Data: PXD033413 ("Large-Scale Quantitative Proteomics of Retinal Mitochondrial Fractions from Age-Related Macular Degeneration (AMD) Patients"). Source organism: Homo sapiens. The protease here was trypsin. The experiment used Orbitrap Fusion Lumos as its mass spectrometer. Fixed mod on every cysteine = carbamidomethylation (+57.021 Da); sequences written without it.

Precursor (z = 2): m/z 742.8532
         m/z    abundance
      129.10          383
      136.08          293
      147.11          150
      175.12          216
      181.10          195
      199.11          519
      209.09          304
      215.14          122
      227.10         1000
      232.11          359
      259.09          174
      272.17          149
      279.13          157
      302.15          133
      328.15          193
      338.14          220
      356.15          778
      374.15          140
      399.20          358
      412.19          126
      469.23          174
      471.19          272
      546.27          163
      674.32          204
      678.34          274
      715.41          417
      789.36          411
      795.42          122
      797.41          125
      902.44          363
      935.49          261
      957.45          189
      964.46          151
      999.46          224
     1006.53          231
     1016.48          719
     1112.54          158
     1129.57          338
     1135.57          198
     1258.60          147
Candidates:
#1 [Formyl]-TPELNLDQFHDK - fair, 70%
#2 T[Formyl]PELNLDQFHDK - speculative, 20%
Positional isomers that this scan does not fully resolve.
Protein: Calnexin (CANX, P27824)
Residues: 171-182
Species: Homo sapiens
Marked peaks under the best match: 129.10 -> y1-18 | 147.11 -> y1 | 199.11 -> a2 | 209.09 -> b2-18 | 227.10 -> b2 | 328.15 -> a3 | 338.14 -> b3-18 | 356.15 -> b3 | 399.20 -> y3 | 469.23 -> b4 | 546.27 -> y4 | 674.32 -> y5 | 678.34 -> y11^2 | 789.36 -> y6 | 902.44 -> y7 | 999.46 -> y8-17 | 1016.48 -> y8 | 1112.54 -> y9-17 | 1129.57 -> y9 | 1258.60 -> y10